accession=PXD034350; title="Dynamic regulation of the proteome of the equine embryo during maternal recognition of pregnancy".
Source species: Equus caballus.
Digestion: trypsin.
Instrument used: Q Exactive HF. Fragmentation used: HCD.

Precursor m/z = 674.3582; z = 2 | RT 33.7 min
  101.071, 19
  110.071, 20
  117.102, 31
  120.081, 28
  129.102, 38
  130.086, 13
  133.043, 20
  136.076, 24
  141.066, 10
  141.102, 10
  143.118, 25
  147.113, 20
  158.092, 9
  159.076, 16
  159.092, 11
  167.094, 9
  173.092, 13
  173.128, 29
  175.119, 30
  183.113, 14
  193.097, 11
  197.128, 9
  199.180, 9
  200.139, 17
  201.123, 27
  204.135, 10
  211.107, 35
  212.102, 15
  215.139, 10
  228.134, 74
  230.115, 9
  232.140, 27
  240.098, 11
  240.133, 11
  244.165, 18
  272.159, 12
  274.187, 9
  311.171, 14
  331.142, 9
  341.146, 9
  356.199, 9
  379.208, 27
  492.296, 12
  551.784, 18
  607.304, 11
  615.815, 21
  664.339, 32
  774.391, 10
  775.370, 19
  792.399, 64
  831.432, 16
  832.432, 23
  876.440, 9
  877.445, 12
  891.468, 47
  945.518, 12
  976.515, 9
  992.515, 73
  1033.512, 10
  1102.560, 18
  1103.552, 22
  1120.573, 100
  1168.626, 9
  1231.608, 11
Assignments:
175.119 y1 +R
232.140 y2 +G
379.208 y3 +F
492.296 y4 +L
664.339 y5 +D(+57.02)
792.399 y6 +Q
891.468 y7 +V
992.515 y8 +T
1120.573 y9 +Q
228.134 b2 +VQ
158.092 y1-NH3
774.391 y6-H2O
775.370 y6-NH3
1102.560 y9-H2O
1103.552 y9-NH3
551.784 y9-H2O(2+)
1231.608 y10-NH3
615.815 y10-H2O(2+)
211.107 b2-NH3
200.139 a2
173.128 TV-CO internal
183.113 TV-H2O internal
201.123 TV internal
212.102 QT-H2O internal
230.115 QT internal
101.071 immonium Q
120.081 immonium F
Leading candidate: VQQTVQD(+57.02)LFGR, probability 0.90
Modified residues: carbamidomethylation on D7 | Calculated monoisotopic mass: 1346.6943 Da | Mass error: +5.6 ppm | Matched intensity: 61% | Bonds covered: 9 of 10 | Observed mass: 1346.702 Da | Order not shown by the fragments: V1-Q2